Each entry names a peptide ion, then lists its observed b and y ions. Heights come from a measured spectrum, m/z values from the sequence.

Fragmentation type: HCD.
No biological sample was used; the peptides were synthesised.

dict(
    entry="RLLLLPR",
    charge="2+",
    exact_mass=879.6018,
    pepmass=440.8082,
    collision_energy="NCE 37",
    data=[(175.119, 84, "y1"), (270.192, 8, "b2"), (272.172, 46, "y2"), (383.277, 31, "b3"), (385.256, 21, "y3"), (496.361, 100, "b4"), (498.340, 42, "y4"), (609.445, 94, "b5"), (611.424, 90, "y5"), (706.497, 9, "b6"), (724.508, 83, "y6")]
)

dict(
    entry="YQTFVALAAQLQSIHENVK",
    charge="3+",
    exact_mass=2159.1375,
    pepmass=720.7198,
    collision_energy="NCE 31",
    data=[(147.113, 30, "y1"), (246.181, 4, "y2"), (292.129, 100, "b2"), (360.224, 12, "y3"), (370.208, 5, "y6 2+"), (393.177, 19, "b3"), (489.267, 18, "y4"), (598.325, 10, "y10 2+"), (626.326, 40, "y5"), (633.844, 11, "y11 2+"), (669.362, 22, "y12 2+"), (710.351, 5, "b6"), (725.904, 21, "y13 2+"), (739.410, 8, "y6"), (761.423, 37, "y14 2+"), (810.957, 21, "y15 2+"), (826.442, 26, "y7"), (884.491, 11, "y16 2+"), (935.015, 21, "y17 2+"), (954.500, 29, "y8"), (1067.584, 24, "y9"), (1195.643, 11, "y10"), (1266.680, 20, "y11"), (1337.717, 20, "y12")]
)

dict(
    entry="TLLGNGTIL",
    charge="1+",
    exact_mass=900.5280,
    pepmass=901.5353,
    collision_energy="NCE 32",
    data=[(215.139, 100, "b2"), (245.186, 10, "y2"), (328.223, 18, "b3"), (385.245, 14, "b4"), (499.287, 11, "b5"), (556.309, 19, "b6"), (657.357, 9, "b7"), (687.404, 8, "y7")]
)

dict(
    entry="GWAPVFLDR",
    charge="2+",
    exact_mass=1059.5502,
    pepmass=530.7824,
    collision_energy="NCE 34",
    data=[(175.119, 15, "y1"), (244.108, 61, "b2"), (290.146, 3, "y2"), (315.145, 5, "b3"), (373.713, 32, "y6 2+"), (403.230, 6, "y3"), (409.232, 3, "y7 2+"), (412.198, 1, "b4"), (550.298, 40, "y4"), (649.367, 21, "y5"), (746.420, 100, "y6"), (817.457, 37, "y7")]
)

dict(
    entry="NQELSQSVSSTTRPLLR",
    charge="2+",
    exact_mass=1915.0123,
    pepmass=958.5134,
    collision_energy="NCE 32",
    data=[(175.119, 100, "y1"), (243.109, 93, "b2"), (288.203, 8, "y2"), (372.151, 97, "b3"), (485.235, 27, "b4"), (498.340, 78, "y4"), (572.267, 11, "b5"), (608.854, 12, "y11 2+"), (672.883, 14, "y12 2+"), (772.941, 90, "y14 2+"), (837.463, 20, "y15 2+"), (856.536, 9, "y7"), (901.492, 10, "y16 2+"), (1030.600, 21, "y9"), (1216.701, 23, "y11"), (1418.687, 33, "b13"), (1431.791, 15, "y13"), (1741.908, 41, "b16")]
)

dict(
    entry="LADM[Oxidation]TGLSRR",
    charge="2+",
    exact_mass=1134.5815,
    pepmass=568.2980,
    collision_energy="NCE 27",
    data=[(175.119, 21, "y1"), (185.128, 7, "b2"), (300.155, 4, "b3"), (418.724, 100, "y7 2+"), (476.237, 18, "y8 2+"), (511.756, 6, "y9 2+"), (689.405, 4, "y6"), (961.477, 11, "b9")]
)

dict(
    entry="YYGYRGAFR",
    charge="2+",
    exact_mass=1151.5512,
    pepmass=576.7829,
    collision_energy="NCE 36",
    data=[(175.119, 100, "y1"), (303.677, 4, "y5 2+"), (322.187, 8, "y2"), (327.134, 23, "b2"), (384.155, 24, "b3"), (385.209, 6, "y6 2+"), (393.224, 7, "y3"), (413.720, 17, "y7 2+"), (416.193, 1, "b7 2+"), (450.246, 60, "y4"), (495.251, 23, "y8 2+"), (606.347, 2, "y5"), (703.320, 11, "b5"), (760.341, 4, "b6"), (826.432, 9, "y7"), (831.378, 14, "b7"), (978.447, 21, "b8"), (989.495, 1, "y8")]
)